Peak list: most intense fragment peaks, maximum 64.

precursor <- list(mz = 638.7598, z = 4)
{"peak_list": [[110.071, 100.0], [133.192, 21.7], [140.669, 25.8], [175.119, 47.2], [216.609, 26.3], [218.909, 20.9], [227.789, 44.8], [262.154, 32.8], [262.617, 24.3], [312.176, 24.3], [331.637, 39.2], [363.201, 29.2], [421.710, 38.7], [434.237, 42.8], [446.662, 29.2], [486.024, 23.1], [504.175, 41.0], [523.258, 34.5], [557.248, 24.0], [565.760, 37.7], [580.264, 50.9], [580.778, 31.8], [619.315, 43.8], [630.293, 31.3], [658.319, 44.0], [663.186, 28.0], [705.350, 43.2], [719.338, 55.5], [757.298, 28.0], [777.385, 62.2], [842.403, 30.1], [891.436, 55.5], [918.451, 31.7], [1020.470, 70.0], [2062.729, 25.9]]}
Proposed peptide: HQGHSDDDDDDGVSTEHGHQAHR
Assignment confidence: high, 90%
Also possible: none
Modifications: none
Chemical formula: C99H142N38O43
Intensity explained: 36%
From protein: Histidine-rich calcium-binding protein (Hrc, Q9WVE4)
Position in protein: 215-237
Measured neutral mass: 2551.010 Da
Order taken from the database: H1-D6, G12-V13, S14-E16, G18-A21
Annotated peaks: 110.071 [H immonium], 175.119 [y(1)], 312.176 [y(2)], 331.637 [b(6)²⁺], 421.710 [y(7)²⁺], 446.662 [b(8)²⁺], 504.175 [b(9)²⁺], 580.264 [y(10)²⁺], 658.319 [y(12)²⁺], 705.350 [y(6)], 842.403 [y(7)]
Likely co-fragmented peptide: GAQENGTGQATSR [z=2] - 363.201 [y(3)], 434.237 [y(4)], 619.315 [y(6)], 777.385 [y(8)], 1020.470 [y(10)]

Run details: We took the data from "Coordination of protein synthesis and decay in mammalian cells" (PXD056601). This one is from Mus musculus. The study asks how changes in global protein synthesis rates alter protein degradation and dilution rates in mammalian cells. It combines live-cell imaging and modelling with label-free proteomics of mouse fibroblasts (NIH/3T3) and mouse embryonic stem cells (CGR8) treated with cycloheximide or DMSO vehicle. Proteins were cut into peptides with trypsin. Mass spectrometer: Orbitrap Exploris 480. Fragmentation method: HCD.